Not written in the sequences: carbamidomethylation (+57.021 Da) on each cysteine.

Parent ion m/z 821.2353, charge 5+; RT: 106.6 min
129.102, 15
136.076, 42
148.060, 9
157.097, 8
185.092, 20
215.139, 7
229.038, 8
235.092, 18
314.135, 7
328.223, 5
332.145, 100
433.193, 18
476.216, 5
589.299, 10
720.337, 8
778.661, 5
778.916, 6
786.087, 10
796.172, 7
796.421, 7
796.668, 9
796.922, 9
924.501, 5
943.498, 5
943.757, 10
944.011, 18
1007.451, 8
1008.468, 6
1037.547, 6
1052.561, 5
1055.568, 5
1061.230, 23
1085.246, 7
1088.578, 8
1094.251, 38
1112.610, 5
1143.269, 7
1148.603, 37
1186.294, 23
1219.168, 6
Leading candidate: KMTDIMTEGITIVEDINKRREPLPSLEAVYLITPSE (0.90)
Chemical formula: C180H301N45O59S2; Precursor mass error: +0.6 ppm; Explained intensity: 71%; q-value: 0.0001; Observed mass: 4101.140 Da; Stretches of unproven order: K1-D4, T7-G9, I10-E27
Assignments: 136.08 (immonium Y), 148.06 (y1), 157.10 (internal PS-CO), 185.09 (internal PS), 215.14 (internal IT), 235.09 (y2), 314.14 (y3-H2O), 328.22 (internal ITI), 332.15 (y3), 433.19 (y4), 476.22 (b4), 589.30 (b5), 720.34 (b6), 1007.45 (b9), 1037.55 (b27(3+)), 1061.23 (b28(3+)), 1094.25 (b29(3+)), 1148.60 (b30(3+)), 1186.29 (b31(3+))

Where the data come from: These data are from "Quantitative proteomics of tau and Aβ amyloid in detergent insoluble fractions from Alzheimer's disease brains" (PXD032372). Organism(s): Homo sapiens. Sample details: material: frontal cortex; clinical group: Alzheimer's disease. The proteins had been digested by Lys-N. Precursors were fragmented using HCD; instrument: Orbitrap Eclipse.